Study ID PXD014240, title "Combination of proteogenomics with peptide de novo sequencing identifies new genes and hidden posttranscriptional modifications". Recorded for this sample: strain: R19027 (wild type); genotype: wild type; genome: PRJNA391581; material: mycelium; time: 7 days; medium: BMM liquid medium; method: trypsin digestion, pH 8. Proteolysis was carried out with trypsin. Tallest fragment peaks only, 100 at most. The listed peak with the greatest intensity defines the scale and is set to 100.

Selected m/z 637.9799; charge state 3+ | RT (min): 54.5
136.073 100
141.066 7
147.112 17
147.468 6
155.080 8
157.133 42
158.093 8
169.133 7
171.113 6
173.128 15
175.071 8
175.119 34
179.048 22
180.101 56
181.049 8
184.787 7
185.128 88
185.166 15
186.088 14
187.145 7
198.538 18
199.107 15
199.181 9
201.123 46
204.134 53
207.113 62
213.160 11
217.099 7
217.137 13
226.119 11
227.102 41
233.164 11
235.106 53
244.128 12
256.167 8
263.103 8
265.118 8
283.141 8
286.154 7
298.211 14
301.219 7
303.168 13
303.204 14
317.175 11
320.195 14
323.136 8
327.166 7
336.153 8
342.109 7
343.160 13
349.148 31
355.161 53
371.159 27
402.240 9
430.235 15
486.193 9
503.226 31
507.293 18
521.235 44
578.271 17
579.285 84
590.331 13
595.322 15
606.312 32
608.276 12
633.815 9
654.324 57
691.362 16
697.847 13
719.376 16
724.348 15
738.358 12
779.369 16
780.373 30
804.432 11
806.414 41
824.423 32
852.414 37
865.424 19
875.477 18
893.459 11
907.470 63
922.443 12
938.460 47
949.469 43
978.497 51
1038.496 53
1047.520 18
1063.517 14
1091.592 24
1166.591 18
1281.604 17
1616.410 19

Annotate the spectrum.
136.073 Imm-Y
147.112 y1
204.134 y2
207.113 a2
217.099 b2-H2O
235.106 b2
303.204 y3
349.148 b3
355.161 int PEQ
503.226 b5-H2O
507.293 y5
521.235 b5
590.331 y6-CH4SO
654.324 y6
738.358 y14-NH3²⁺
824.423 y8
938.460 y9

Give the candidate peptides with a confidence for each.
YANATPEQVNGLM(ox)GFVGK - 0.99
Likely co-fragmented peptide: IAATYIDKWQEYGISR/3 at m/z 638.66, with y1 175.119, b2 185.128, y5 595.322, y7 852.414, y8 1038.496, y9 1166.591